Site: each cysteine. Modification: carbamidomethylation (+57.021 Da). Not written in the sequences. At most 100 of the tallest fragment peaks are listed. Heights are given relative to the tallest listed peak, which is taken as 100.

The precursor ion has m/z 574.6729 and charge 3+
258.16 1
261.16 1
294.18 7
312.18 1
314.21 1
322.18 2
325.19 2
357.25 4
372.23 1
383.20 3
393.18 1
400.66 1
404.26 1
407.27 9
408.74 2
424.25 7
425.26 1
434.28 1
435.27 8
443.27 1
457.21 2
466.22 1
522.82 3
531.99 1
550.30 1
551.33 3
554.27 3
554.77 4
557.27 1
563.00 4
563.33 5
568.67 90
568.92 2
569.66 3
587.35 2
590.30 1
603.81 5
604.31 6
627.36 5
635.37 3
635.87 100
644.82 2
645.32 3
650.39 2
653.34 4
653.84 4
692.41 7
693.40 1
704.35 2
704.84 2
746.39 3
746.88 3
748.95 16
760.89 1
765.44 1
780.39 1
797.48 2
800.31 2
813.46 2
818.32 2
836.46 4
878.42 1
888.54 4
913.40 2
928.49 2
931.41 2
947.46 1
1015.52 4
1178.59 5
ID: QPLIPERPIKDIFR, probability 99%
Modifications: none
Calculated monoisotopic mass: 1720.9988 Da
Bond coverage: 9 of 13
From protein: NADH-quinone oxidoreductase subunit C (nuoC, Q1D8S6)
Location: 135-148
Precursor neutral mass: 1720.997 Da
Assigned peaks: 435.27 = y3, 550.30 = y4, 888.54 = y7, 587.35 = y9^2, 635.87 = y10^2, 692.41 = y11^2, 748.95 = y12^2, 797.48 = y13^2, 531.99 = y13^3, 522.82 = b9^2, 627.36 = y10-NH3^2, 322.18 = b3-NH3, 434.28 = b4-H2O, 408.74 = b7-H2O^2, 635.37 = b11-H2O^2, 765.44 = b13-H2O^2, 568.67 = precursor-H2O^3, 261.16 = int(IF), 383.20 = int(PER)
Another precursor seems to contribute: SLITQYSDYVGHPIK/3 at m/z 574.30, with 314.21 = b3, 357.25 = y3, 551.33 = y5, 813.46 = y7, 928.49 = y8, 1015.52 = y9, 1178.59 = y10

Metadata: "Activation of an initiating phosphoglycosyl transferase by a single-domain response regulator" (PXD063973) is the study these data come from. Sample: Myxococcus xanthus DK 1622. Sample conditions: strain: DK1622 background; material: cells. Enzyme used for proteolysis: trypsin. Fragmentation was carried out by HCD, with Orbitrap Exploris 480 as the instrument.